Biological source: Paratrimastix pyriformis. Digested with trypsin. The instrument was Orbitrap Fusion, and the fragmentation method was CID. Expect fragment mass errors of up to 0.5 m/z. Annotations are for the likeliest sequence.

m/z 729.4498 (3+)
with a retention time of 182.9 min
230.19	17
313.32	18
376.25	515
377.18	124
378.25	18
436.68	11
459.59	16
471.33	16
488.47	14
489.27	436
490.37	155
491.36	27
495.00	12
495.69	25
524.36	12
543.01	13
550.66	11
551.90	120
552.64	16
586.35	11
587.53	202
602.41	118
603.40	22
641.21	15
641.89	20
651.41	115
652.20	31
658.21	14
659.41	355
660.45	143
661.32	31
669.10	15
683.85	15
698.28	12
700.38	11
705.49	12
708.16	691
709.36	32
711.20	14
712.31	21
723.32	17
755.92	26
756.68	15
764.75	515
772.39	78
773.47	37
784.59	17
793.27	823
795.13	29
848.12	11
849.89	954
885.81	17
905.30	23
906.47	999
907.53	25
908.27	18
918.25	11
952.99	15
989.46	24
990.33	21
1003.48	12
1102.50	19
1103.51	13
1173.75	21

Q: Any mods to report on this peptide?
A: Yes, the peptide is modified: a TMT 6/10/11-plex tag on the N-terminus and a TMT 6/10/11-plex tag on K16.

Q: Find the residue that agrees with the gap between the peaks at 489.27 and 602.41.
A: It works out to 113.14, which fits leucine or isoleucine (L/I) (residue mass 113.08).

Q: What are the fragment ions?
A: y1 +K(tmt) = 376.25, y2 +I = 489.27, y3 +L = 602.41, y4 +G = 659.41, b7 = 989.46, b8++ +L = 551.90, b9 +A = 1173.75, b9++ = 587.53, b10++ +Q = 651.41, b11++ +L = 708.16, b12++ +L = 764.75, b13++ +G = 793.27, b14++ +L = 849.89, b15++ +I = 906.47, y3 isotope = 603.40, y4 isotope = 660.45

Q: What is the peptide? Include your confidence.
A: (tmt)-FLANNEALAQLLGLIK(tmt) (0.99)

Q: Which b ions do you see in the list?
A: b7, b8, b9, b10, b11, b12, b13, b14 and b15.

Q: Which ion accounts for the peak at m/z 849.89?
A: The peak at m/z 849.89 is assigned to b14++, which represents the first 14 residues (FLANNEALAQLLGL), charge 2+.